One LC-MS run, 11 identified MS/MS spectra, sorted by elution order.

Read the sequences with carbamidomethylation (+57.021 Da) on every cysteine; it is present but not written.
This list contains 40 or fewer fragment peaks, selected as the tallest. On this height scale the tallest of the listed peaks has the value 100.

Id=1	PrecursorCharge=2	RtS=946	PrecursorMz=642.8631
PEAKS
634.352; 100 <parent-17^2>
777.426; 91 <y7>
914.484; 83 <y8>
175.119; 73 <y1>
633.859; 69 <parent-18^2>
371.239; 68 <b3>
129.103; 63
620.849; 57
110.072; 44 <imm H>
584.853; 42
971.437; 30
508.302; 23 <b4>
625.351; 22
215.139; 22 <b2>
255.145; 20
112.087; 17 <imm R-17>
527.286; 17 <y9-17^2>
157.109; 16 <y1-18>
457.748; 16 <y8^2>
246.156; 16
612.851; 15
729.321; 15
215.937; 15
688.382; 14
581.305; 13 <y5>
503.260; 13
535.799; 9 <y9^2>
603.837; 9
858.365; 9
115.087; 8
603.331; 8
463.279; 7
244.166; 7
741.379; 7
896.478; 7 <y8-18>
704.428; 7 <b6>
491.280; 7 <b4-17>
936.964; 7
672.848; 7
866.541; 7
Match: LTRHPVGTFTR (near certain)
Elemental formula: C57H93N19O15 | Intensity explained: 63% | Bond coverage: 5 of 10 | Taxon: Frankia alni | Observed mass: 1283.712 Da

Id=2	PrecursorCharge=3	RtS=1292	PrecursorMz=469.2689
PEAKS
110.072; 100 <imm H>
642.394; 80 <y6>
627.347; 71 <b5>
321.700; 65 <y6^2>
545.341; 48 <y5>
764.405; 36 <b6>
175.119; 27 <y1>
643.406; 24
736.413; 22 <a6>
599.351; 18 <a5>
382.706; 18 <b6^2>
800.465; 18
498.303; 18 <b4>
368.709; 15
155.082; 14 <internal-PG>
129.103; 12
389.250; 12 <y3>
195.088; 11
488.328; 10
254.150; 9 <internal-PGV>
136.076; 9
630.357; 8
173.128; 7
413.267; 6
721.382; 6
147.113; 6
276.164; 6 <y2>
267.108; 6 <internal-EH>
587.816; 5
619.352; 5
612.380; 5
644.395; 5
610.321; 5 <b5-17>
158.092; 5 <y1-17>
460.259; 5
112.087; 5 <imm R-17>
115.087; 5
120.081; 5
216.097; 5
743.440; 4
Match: RLVEEHPGVLTR (near certain)
Elemental formula: C61H104N20O18 | Intensity explained: 76% | Bond coverage: 7 of 11 | Taxon: Frankia alni | Observed mass: 1404.785 Da

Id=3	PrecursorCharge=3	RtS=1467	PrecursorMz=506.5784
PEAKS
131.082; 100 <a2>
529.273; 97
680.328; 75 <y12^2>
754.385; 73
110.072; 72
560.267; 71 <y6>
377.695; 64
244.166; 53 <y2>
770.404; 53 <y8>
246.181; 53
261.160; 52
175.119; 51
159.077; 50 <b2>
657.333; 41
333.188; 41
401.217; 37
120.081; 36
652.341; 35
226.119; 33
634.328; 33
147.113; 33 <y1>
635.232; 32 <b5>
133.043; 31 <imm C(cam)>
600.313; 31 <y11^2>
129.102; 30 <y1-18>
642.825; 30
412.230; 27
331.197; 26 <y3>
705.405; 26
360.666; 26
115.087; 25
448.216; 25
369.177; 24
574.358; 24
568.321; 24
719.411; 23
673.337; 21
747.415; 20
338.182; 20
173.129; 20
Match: SACCRIPLGGDSPK (near certain)
Elemental formula: C61H104N20O21S2 | Intensity explained: 36% | Bond coverage: 8 of 13 | Taxon: Frankia alni | Observed mass: 1516.713 Da
Looks chimeric with: VTHLNSLPQGAPER, charge 3, m/z 506.94; its peaks: y1 175.119, b3 338.182, y3 401.217, y5 529.273, b6 652.341, y6 657.333, y7 754.385

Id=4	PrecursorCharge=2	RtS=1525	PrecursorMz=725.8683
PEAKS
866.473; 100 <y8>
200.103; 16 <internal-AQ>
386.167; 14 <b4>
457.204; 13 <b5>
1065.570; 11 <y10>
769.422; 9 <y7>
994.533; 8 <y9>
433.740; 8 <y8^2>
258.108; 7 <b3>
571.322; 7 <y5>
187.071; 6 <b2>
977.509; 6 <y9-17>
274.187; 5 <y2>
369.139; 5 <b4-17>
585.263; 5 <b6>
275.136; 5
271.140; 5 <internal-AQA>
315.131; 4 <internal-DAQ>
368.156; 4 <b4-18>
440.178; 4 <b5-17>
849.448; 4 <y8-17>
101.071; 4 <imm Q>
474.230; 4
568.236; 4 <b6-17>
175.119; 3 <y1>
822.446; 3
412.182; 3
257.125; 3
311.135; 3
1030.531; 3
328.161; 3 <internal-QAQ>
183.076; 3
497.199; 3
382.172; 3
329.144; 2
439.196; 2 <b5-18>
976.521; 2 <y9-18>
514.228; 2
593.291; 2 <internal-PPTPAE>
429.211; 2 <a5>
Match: ADAQAQPPTPAEVR (near certain)
Elemental formula: C61H99N19O22 | Intensity explained: 88% | Bond coverage: 9 of 13 | Taxon: Frankia alni | Observed mass: 1449.722 Da

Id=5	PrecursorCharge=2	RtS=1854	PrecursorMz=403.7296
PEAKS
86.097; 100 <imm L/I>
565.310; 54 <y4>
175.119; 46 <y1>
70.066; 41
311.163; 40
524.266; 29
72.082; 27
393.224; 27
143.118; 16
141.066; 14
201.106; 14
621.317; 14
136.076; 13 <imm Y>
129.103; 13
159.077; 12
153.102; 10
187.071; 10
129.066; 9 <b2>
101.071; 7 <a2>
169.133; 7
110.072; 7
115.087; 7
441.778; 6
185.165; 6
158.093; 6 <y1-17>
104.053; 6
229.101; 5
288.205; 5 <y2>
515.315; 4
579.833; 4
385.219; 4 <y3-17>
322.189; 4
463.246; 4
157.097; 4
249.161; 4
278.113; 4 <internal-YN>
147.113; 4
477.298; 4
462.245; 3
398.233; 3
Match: AGIYNLR (very likely)
Elemental formula: C36H59N11O10 | Intensity explained: 41% | Bond coverage: 4 of 6 | Taxon: Frankia alni | Observed mass: 805.445 Da

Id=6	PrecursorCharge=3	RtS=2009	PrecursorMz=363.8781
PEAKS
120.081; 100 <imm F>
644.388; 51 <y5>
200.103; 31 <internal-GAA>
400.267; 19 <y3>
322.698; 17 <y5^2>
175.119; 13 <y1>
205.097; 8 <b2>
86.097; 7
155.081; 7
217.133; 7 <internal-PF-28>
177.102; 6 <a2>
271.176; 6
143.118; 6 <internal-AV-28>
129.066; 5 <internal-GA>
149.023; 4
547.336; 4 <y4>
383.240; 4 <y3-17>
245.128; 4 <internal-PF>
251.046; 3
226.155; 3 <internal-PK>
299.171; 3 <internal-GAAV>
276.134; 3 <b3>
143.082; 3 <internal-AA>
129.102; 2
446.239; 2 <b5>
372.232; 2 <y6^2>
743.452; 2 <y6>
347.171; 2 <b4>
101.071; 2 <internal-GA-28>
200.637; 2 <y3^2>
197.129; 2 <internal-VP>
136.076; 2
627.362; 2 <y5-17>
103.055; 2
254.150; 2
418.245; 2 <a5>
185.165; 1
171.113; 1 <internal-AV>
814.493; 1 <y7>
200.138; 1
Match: FGAAVPFPKR (near certain)
Elemental formula: C53H80N14O11 | Intensity explained: 89% | Bond coverage: 7 of 9 | Taxon: Frankia alni | Observed mass: 1088.612 Da

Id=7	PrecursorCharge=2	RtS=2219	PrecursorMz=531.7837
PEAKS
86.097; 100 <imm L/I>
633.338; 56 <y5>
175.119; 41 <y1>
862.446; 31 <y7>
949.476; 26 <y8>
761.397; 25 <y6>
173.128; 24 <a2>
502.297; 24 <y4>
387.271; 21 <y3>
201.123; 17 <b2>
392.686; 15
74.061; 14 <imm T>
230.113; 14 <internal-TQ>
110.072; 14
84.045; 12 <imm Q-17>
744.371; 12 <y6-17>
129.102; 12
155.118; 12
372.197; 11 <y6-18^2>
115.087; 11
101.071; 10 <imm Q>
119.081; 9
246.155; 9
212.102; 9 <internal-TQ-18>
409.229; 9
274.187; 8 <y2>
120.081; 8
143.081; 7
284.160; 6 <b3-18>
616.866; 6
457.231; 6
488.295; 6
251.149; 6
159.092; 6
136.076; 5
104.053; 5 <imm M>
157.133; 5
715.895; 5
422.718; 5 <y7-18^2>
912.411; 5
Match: LSTQMDLVR (near certain)
Elemental formula: C44H79N13O15S | Intensity explained: 75% | Bond coverage: 8 of 8 | Taxon: Frankia alni | Observed mass: 1061.553 Da

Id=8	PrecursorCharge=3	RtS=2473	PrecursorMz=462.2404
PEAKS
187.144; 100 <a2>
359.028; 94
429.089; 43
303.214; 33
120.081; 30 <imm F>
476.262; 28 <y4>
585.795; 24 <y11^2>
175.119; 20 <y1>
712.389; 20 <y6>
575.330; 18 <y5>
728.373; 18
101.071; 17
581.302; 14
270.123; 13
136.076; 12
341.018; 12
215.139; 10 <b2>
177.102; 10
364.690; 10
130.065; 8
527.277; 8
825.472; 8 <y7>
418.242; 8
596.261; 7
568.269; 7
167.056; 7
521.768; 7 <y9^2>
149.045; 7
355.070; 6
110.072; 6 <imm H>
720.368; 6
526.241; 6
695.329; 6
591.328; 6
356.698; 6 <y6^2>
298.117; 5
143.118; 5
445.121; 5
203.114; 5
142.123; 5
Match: TIGAGCLHVGPFR (very likely)
Elemental formula: C61H97N19O16S | Intensity explained: 42% | Bond coverage: 7 of 12 | Taxon: Frankia alni | Observed mass: 1383.699 Da

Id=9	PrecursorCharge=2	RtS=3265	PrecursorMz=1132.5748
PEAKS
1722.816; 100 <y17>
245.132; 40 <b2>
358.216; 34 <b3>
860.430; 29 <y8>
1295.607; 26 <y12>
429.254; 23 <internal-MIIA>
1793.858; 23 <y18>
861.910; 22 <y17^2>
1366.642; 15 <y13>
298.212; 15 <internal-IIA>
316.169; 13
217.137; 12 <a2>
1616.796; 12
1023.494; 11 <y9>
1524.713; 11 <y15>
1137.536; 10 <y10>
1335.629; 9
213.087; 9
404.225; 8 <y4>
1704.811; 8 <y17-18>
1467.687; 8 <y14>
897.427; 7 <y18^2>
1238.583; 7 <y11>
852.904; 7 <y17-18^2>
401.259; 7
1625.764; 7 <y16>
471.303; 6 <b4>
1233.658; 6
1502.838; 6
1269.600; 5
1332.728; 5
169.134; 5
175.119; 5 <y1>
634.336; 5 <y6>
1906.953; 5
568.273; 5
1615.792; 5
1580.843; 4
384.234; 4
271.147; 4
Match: LMIIAPTGTAGTNYPEMVASAR (near certain)
Elemental formula: C98H162N26O31S2 | Intensity explained: 80% | Bond coverage: 16 of 21 | Taxon: Frankia alni | Observed mass: 2263.135 Da

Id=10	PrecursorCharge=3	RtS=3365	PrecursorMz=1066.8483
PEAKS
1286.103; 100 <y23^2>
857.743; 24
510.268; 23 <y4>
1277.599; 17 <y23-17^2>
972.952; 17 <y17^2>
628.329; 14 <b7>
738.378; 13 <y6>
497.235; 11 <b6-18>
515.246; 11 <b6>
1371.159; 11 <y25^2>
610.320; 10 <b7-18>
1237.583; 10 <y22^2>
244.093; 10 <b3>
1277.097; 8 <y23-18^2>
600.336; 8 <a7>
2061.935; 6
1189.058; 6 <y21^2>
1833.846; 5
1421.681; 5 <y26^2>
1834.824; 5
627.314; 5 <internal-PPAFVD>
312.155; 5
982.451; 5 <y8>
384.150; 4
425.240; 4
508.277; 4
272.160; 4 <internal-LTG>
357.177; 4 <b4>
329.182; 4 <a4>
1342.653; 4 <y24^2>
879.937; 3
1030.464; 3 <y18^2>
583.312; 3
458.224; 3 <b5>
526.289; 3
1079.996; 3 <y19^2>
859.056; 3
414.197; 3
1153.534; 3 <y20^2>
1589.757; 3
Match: AGDLTGLPPAFVDVGSAETFRDEDIDYATR (very likely)
Elemental formula: C140H212N36O50 | Intensity explained: 80% | Bond coverage: 14 of 29 | Taxon: Frankia alni | Observed mass: 3197.523 Da

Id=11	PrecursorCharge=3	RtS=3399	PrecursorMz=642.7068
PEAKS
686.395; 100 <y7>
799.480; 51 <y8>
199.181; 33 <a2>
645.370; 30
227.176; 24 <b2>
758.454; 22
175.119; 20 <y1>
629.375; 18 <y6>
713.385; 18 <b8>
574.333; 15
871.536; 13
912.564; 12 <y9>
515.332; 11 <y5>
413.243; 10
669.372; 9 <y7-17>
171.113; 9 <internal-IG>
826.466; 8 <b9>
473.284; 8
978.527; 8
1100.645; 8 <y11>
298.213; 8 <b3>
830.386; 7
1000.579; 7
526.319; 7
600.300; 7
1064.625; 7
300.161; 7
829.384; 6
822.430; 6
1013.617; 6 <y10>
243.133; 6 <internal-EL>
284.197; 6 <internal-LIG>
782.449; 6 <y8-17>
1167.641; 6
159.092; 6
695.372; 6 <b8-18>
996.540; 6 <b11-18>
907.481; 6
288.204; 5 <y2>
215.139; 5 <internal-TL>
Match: ILAATGGELSTLIGNGAVLR (near certain)
Elemental formula: C84H148N24O27 | Intensity explained: 68% | Bond coverage: 12 of 19 | Taxon: Frankia alni | Observed mass: 1925.099 Da

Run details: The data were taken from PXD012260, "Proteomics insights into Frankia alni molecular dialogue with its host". Sample origin: Frankia alni ACN14a. Digest: trypsin. Mass spectrometer used: Q Exactive.